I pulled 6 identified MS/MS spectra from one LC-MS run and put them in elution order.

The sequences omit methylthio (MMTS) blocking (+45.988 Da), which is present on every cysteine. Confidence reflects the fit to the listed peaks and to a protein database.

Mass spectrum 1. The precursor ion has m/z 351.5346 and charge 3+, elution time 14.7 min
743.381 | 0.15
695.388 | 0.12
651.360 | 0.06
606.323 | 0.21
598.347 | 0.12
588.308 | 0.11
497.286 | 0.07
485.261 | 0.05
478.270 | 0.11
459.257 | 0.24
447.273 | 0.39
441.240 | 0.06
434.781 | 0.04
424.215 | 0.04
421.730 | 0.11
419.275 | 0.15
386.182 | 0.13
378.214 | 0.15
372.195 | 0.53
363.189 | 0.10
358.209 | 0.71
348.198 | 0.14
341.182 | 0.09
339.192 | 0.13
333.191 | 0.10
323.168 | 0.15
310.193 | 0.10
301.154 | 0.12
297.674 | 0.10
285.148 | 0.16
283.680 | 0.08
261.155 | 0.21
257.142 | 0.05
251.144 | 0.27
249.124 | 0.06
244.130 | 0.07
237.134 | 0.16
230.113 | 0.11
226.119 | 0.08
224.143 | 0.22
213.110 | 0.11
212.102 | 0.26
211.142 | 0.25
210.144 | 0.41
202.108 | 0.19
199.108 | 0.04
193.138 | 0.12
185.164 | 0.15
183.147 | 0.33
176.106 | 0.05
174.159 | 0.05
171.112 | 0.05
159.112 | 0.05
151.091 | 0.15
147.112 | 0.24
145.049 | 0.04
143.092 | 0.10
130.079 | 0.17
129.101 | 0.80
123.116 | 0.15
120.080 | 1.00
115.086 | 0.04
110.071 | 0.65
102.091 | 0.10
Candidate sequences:
* PLVHFTPNK (0.99)
Ion assignments: 110.071 [immonium H], 120.080 [immonium F], 129.101 [y1-H2O], 147.112 [y1], 171.112 [int. TP-CO], 183.147 [a2], 199.108 [int. TP], 211.142 [b2], 212.102 [int. PN], 224.143 [b4++], 237.134 [int. VH], 244.130 [y2-NH3], 249.124 [int. FT], 261.155 [y2], 297.674 [b5++], 339.192 [b6-H2O++], 341.182 [y3-NH3], 348.198 [b6++], 358.209 [y3], 363.189 [y6-H2O++], 372.195 [y6++], 386.182 [int. HFT], 419.275 [a4], 421.730 [y7++], 441.240 [y4-H2O], 447.273 [b4], 459.257 [y4], 478.270 [y8++], 497.286 [int. LVHF], 588.308 [y5-H2O], 606.323 [y5], 695.388 [b6], 743.381 [y6]

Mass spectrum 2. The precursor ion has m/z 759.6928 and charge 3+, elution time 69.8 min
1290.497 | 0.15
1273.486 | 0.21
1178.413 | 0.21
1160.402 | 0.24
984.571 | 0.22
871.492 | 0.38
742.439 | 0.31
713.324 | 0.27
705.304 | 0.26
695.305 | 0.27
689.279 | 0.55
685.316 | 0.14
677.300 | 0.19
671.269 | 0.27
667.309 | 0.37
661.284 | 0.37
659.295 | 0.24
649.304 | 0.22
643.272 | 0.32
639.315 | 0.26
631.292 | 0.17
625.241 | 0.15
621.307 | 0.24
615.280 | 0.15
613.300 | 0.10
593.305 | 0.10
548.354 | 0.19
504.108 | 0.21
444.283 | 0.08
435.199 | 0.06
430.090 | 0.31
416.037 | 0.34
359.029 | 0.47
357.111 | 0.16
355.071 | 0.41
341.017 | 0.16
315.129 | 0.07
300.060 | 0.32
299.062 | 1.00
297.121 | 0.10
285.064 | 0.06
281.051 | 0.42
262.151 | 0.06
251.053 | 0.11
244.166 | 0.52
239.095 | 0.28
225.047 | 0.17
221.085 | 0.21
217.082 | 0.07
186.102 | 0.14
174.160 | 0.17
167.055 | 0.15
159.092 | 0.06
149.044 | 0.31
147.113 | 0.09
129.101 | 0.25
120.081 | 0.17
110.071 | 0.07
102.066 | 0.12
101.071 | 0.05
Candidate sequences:
* ECTDPDHWFIIEGQLSIPK with an M+3 precursor (0.90)
Ion assignments: 101.071 [immonium Q], 110.071 [immonium H], 120.081 [immonium F], 129.101 [y1-H2O], 147.113 [y1], 159.092 [immonium W], 244.166 [y2], 251.053 [a2], 444.283 [y4], 742.439 [y7], 871.492 [y8], 984.571 [y9], 1290.497 [b10]

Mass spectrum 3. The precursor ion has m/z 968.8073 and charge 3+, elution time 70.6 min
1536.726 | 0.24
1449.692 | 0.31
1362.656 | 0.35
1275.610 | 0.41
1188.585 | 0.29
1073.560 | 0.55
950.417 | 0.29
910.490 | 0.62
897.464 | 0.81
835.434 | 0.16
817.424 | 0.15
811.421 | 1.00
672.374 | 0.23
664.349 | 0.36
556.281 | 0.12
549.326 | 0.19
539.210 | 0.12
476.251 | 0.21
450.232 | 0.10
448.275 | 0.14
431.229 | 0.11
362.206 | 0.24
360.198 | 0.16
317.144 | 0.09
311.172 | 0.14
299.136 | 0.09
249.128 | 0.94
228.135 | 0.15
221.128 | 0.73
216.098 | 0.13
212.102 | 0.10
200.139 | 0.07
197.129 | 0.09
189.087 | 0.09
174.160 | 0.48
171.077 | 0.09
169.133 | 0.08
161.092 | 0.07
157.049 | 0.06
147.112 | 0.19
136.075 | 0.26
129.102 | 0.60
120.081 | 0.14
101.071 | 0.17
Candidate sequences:
* TFINPVYLTSQTSSSSDYVFDTSLTK with an M+3 precursor (0.95)
Ion assignments: 101.071 [immonium Q], 120.081 [immonium F], 129.102 [y1-H2O], 136.075 [immonium Y], 147.112 [y1], 161.092 [int. TS-CO], 169.133 [int. PV-CO], 171.077 [int. TS-H2O], 189.087 [int. TS], 197.129 [int. PV], 200.139 [int. IN-CO], 212.102 [int. NP], 216.098 [int. SQ], 221.128 [a2], 228.135 [int. IN], 249.128 [b2], 299.136 [int. TSQ-H2O], 311.172 [int. NPV], 317.144 [int. TSQ], 362.206 [b3], 448.275 [y4], 476.251 [b4], 549.326 [y5], 556.281 [b5-NH3], 664.349 [y6], 672.374 [b6], 811.421 [y7], 817.424 [b7-H2O], 835.434 [b7], 910.490 [y8], 1073.560 [y9], 1188.585 [y10], 1275.610 [y11], 1362.656 [y12], 1449.692 [y13], 1536.726 [y14]

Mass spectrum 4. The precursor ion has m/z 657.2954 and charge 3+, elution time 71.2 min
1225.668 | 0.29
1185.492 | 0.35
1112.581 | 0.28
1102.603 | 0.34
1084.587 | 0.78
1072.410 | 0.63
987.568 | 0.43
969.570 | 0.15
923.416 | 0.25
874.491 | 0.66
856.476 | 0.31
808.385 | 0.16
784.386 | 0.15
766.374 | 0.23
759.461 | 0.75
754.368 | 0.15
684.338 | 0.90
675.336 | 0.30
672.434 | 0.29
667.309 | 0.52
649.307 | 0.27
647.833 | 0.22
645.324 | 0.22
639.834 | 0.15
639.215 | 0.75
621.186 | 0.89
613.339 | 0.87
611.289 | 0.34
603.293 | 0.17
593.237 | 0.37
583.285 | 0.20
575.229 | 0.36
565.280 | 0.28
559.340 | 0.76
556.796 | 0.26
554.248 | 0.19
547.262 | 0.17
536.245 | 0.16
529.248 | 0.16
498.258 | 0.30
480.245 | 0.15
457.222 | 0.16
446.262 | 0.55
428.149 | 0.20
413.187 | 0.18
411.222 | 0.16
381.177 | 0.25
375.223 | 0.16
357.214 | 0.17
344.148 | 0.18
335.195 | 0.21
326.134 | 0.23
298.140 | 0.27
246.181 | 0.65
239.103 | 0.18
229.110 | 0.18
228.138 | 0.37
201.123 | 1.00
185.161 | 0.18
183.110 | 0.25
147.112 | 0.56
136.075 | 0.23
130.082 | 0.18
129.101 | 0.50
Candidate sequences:
* QSAPAETVICDYFYTSK with an M+1 precursor (0.99)
Ion assignments: 129.101 [y1-H2O], 136.075 [immonium Y], 147.112 [y1], 335.195 [y3], 480.245 [y4-H2O], 498.258 [y4], 645.324 [y5], 667.309 [b7-H2O], 766.374 [b8-H2O], 784.386 [b8], 808.385 [y6], 923.416 [y7], 1072.410 [y8], 1185.492 [y9]

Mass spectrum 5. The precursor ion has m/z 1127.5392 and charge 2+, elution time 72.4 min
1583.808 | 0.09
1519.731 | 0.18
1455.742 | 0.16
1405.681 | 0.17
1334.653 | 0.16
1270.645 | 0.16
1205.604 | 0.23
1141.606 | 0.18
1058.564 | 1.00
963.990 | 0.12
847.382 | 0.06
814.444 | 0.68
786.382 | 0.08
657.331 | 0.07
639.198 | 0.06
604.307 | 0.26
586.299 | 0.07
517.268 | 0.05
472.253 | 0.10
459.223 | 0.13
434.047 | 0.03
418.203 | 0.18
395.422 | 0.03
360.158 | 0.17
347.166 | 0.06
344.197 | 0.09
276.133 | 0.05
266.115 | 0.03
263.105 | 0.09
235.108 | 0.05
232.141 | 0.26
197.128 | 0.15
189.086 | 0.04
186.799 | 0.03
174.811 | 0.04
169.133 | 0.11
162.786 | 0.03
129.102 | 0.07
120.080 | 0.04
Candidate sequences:
* DFPVFQNAEM[Oxidation]PFPISVADGR with an M+1 precursor (0.99)
Ion assignments: 120.080 [immonium F], 169.133 [int. PV-CO], 197.128 [int. PV], 232.141 [y2], 235.108 [a2], 263.105 [b2], 276.133 [int. FQ], 344.197 [int. FPV], 347.166 [y3], 360.158 [b3], 418.203 [y4], 459.223 [b4], 472.253 [int. PVFQ], 517.268 [y5], 586.299 [y6-H2O], 604.307 [y6], 814.444 [y8], 1058.564 [y10], 1141.606 [y11-CH4SO], 1205.604 [y11], 1270.645 [y12-CH4SO], 1334.653 [y12], 1405.681 [y13], 1519.731 [y14]

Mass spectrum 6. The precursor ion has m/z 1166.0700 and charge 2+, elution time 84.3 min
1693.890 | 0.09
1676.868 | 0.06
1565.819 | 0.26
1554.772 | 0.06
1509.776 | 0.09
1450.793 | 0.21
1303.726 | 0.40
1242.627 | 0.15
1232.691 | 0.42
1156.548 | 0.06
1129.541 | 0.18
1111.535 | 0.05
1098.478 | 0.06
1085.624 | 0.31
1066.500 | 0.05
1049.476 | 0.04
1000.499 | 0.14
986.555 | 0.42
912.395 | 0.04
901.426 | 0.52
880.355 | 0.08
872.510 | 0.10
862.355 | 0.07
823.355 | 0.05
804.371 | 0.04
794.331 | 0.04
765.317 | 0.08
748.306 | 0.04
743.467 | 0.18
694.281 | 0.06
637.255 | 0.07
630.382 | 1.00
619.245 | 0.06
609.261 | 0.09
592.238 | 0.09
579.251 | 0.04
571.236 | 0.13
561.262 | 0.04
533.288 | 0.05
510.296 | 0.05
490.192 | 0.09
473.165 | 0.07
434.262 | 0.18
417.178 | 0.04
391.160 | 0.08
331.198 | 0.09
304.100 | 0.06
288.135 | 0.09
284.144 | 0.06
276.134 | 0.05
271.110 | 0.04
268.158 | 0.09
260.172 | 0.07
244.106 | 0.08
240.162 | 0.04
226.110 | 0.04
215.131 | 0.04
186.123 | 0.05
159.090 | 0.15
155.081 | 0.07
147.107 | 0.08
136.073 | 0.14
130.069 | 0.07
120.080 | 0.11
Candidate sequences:
* WTSDFQDFAFVNELPVSSLK with an M+1 precursor (0.99)
Ion assignments: 120.080 [immonium F], 159.090 [immonium W], 276.134 [int. FQ], 288.135 [b2], 391.160 [int. DFQ], 434.262 [y4], 490.192 [b4], 619.245 [b5-H2O], 630.382 [y6], 637.255 [b5], 743.467 [y7], 748.306 [b6-NH3], 765.317 [b6], 872.510 [y8], 880.355 [b7], 986.555 [y9], 1085.624 [y10], 1232.691 [y11], 1303.726 [y12], 1450.793 [y13], 1565.819 [y14], 1676.868 [y15-NH3], 1693.890 [y15]

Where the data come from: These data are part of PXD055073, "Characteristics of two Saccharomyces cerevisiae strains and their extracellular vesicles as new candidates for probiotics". Organism of origin: Saccharomyces cerevisiae. The study compares the probiotic properties of two Saccharomyces cerevisiae strains with a commercial probiotic yeast (S. boulardii) and characterises their extracellular vesicles. The vesicles were isolated by multistep filtration and their protein cargo was profiled by LC-MS/MS to find extracellular vesicle marker proteins. Recorded for this sample: material: extracellular vesicles. Digestion was done with trypsin. The instrument in this experiment was Q Exactive.